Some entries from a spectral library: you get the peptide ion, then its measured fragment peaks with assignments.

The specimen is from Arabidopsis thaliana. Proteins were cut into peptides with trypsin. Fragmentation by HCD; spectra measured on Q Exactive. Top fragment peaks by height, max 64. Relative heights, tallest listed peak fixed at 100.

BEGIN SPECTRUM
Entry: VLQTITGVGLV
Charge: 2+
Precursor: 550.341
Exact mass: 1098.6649
143.118 ... 100 internal-GL-CO
118.086 ... 98 y(1)
185.165 ... 66 a(2)
171.113 ... 58 internal-GL
424.256 ... 57 b(4)-H2O
695.410 ... 43 b(7)-H2O
325.188 ... 41 internal-LQT-H2O
213.160 ... 37 b(2)
442.265 ... 36 b(4)
231.171 ... 35 y(2)
341.219 ... 34 b(3)
215.140 ... 33 internal-TI
851.498 ... 32 b(9)-H2O
212.103 ... 31 internal-QT-H2O
713.420 ... 31 b(7)
428.250 ... 28
537.343 ... 27 b(5)-H2O
173.431 ... 27
242.150 ... 25 internal-LQ
454.267 ... 24
315.167 ... 21 internal-TGVG
400.258 ... 21
101.071 ... 20 imm Q
869.509 ... 20 b(9)
527.326 ... 19
343.198 ... 18 internal-LQT
738.415 ... 18
296.197 ... 17
214.119 ... 17 internal-GVG
288.192 ... 16 y(3)
230.114 ... 15 internal-QT
639.346 ... 15
299.208 ... 15
327.203 ... 15 internal-GVGL
677.400 ... 15
511.284 ... 14
409.282 ... 13
397.245 ... 13
258.146 ... 13 internal-TGV
410.234 ... 13
555.352 ... 13 b(5)
582.325 ... 13
348.208 ... 13
752.438 ... 12
510.331 ... 12
545.330 ... 11 y(6)
638.390 ... 11 b(6)-H2O
438.271 ... 10
270.182 ... 10 y(3)-H2O
129.102 ... 10 internal-GV-CO
657.357 ... 10
656.398 ... 10 b(6)
472.279 ... 10
564.313 ... 9
600.340 ... 9
640.325 ... 9
756.433 ... 9
567.350 ... 9
610.359 ... 9
187.144 ... 9 internal-TI-CO
157.097 ... 9 internal-GV
565.308 ... 9
770.435 ... 9
314.209 ... 8
END SPECTRUM
Chance of being right: 99%